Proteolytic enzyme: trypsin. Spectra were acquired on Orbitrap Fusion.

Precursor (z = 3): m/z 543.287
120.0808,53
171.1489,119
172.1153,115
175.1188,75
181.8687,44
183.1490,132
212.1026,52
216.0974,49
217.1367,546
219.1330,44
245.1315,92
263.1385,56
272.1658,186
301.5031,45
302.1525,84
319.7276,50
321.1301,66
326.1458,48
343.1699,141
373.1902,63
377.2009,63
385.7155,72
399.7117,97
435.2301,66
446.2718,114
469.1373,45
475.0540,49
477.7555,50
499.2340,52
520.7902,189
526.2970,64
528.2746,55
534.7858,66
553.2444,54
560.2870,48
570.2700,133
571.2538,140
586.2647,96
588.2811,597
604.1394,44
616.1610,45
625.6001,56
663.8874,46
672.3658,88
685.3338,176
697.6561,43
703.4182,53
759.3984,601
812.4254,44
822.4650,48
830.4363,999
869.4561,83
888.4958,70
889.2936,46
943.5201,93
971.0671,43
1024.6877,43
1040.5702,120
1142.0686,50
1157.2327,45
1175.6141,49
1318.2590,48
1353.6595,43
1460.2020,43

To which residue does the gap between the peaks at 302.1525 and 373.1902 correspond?
The peaks are 71.0377 apart, matching alanine (A) with residue mass 71.0371.

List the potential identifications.
MIGATNPLASEPGTIR, 99%

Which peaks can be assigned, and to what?
175.12: y1 +R, 446.27: y4 +GTI, 272.17: y5^2 +P, 672.37: y6 +E, 759.40: y7 +S, 830.44: y8 +A, 943.52: y9 +L, 1040.57: y10 +P, 520.79: y10^2, 245.13: b2 +MI, 302.15: b3 +G, 373.19: b4 +A, 588.28: b6 +TN, 685.33: b7 +P, 869.46: b9 +LA, 526.30: y5-NH3, 812.43: y8-H2O, 570.27: b6-H2O, 571.25: b6-NH3, 217.14: a2, 560.29: a6, 212.10: internal NP, 216.10: internal TN

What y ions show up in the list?
y1, y4, y5, y6, y7, y8, y9 and y10.